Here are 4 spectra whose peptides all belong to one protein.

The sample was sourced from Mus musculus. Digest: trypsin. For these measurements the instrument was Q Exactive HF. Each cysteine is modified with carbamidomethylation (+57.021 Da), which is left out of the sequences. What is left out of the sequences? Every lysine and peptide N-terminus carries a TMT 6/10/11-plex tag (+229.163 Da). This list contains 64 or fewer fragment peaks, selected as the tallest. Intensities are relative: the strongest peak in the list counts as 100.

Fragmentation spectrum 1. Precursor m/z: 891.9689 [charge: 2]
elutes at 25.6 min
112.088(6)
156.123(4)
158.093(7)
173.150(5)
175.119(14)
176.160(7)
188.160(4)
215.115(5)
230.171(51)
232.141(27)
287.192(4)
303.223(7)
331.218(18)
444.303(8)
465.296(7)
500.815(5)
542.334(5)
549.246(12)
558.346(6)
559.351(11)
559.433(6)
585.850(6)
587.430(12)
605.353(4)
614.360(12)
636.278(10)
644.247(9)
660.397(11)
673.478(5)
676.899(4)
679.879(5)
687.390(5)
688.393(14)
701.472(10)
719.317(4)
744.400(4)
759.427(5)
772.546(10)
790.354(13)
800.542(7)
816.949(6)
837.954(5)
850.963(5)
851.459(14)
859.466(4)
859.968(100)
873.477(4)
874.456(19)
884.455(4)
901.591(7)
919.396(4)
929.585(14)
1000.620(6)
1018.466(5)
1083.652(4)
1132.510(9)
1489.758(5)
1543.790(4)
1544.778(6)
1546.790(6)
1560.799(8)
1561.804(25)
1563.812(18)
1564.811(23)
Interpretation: KNVEAM(ox)SGMEGR
Conf.: 99%
Peak labels:
112.088,immonium R-NH3
158.093,y1-NH3
175.119,y1
215.115,y2-NH3
230.171,cleaved tag
232.141,y2
549.246,y5
559.433,a1
587.430,b1
636.278,y6
673.478,a2
701.472,b2
719.317,y7-CH4SO
772.546,a3
790.354,y8-CH4SO
800.542,b3
859.968,prec-CH4SO^2+
901.591,a4
919.396,y9-CH4SO
929.585,b4
1000.620,b5
1018.466,y10-CH4SO
1083.652,b6-CH4SO
1132.510,y11-CH4SO

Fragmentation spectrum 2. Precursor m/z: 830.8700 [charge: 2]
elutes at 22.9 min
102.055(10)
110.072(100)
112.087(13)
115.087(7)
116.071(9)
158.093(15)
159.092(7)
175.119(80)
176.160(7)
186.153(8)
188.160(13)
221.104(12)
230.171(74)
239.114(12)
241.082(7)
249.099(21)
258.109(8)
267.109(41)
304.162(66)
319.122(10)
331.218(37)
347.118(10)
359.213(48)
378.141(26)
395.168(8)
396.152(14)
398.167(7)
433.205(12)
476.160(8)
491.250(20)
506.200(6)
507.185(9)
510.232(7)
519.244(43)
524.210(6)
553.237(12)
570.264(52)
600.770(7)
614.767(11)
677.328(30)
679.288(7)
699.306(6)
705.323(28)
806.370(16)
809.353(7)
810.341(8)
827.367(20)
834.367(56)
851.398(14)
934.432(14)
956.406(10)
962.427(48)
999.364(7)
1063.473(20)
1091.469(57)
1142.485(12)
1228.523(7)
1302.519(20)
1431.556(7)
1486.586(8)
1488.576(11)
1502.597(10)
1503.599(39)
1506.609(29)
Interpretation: ECWEQEHEER
Conf.: 99%
Peak labels:
102.055,immonium E
110.072,immonium H
112.087,immonium R-NH3
158.093,y1-NH3
159.092,immonium W
175.119,y1
230.171,cleaved tag
239.114,internal EH-CO
249.099,internal EH-H2O
258.109,internal EQ
267.109,internal EH
304.162,y2
319.122,internal CW-CO
331.218,a1
347.118,internal CW
359.213,b1
378.141,internal EHE-H2O
395.168,internal QEH
396.152,internal EHE
433.205,y3
476.160,internal CWE
491.250,a2
519.244,b2
524.210,internal EQEH
553.237,y4-NH3
570.264,y4
614.767,b7^2+
677.328,a3
679.288,b8^2+
699.306,y5
705.323,b3
806.370,a4
809.353,y6-H2O
810.341,y6-NH3
827.367,y6
834.367,b4
934.432,a5
956.406,y7
962.427,b5
1063.473,a6
1091.469,b6
1142.485,y8
1228.523,b7
1302.519,y9

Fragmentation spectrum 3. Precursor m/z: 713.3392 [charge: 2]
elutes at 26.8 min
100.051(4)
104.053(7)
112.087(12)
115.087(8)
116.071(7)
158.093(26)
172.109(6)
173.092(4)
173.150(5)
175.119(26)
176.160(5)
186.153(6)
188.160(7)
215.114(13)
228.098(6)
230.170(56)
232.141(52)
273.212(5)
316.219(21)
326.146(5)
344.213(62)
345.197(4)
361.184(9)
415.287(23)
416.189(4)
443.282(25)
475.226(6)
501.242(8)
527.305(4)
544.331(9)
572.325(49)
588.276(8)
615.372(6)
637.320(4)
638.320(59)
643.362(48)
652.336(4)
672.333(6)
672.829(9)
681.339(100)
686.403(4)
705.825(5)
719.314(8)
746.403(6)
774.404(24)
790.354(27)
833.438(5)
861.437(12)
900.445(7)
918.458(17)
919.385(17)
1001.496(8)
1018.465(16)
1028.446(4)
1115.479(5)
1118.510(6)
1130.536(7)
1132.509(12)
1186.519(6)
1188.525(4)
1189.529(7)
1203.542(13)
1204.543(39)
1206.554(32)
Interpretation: NVEAMSGM(ox)EGR
Conf.: 99%
Peak labels:
104.053,immonium M
112.087,immonium R-NH3
158.093,y1-NH3
175.119,y1
215.114,y2-NH3
230.170,cleaved tag
232.141,y2
316.219,a1
344.213,b1
361.184,y3
415.287,a2
443.282,b2
501.242,y5-CH4SO
544.331,a3
572.325,b3
588.276,y6-CH4SO
615.372,a4
643.362,b4
681.339,prec-CH4SO^2+
719.314,y7-CH4SO
746.403,a5
774.404,b5
790.354,y8-CH4SO
833.438,a6
861.437,b6
900.445,b7-H2O
918.458,b7
1001.496,b8-CH4SO
1018.465,y10-CH4SO
1130.536,b9-CH4SO

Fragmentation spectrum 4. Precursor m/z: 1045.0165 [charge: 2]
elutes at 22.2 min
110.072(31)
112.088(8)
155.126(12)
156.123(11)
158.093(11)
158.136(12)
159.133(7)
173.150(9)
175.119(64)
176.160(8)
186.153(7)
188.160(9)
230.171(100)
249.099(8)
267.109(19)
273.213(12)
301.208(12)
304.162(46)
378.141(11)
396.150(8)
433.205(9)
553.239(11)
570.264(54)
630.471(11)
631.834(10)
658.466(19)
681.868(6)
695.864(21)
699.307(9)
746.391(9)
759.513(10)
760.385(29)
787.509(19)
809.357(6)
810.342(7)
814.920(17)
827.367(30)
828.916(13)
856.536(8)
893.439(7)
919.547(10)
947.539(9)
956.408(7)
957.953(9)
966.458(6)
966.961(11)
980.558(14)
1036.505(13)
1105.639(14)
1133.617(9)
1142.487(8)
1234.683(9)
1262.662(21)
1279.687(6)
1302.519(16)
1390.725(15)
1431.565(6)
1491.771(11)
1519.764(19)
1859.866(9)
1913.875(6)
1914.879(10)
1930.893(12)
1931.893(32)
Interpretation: AKECWEQEHEER
Conf.: 99%
Peak labels:
110.072,immonium H
112.088,immonium R-NH3
158.093,y1-NH3
175.119,y1
230.171,cleaved tag
249.099,internal EH-H2O
267.109,internal EH
273.213,a1
301.208,b1
304.162,y2
378.141,internal EHE-H2O
396.150,internal EHE
433.205,y3
553.239,y4-NH3
570.264,y4
630.471,a2
631.834,b6^2+
658.466,b2
695.864,b7^2+
699.307,y5
759.513,a3
760.385,b8^2+
787.509,b3
809.357,y6-H2O
810.342,y6-NH3
827.367,y6
828.916,b9^2+
893.439,b10^2+
919.547,a4
947.539,b4
956.408,y7
957.953,b11^2+
1036.505,prec-NH3^2+
1133.617,b5
1142.487,y8
1262.662,b6
1302.519,y9
1390.725,b7
1431.565,y10
1491.771,a8
1519.764,b8

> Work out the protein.
Troponin I, slow skeletal muscle (Tnni1, Q9WUZ5).

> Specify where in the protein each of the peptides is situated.
AKECWEQEHEER (26-37), ECWEQEHEER (28-37), KNVEAMSGMEGR (163-174), NVEAMSGMEGR (164-174).

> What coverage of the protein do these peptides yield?
The peptides include 24 of the 187 residues of the protein (13%).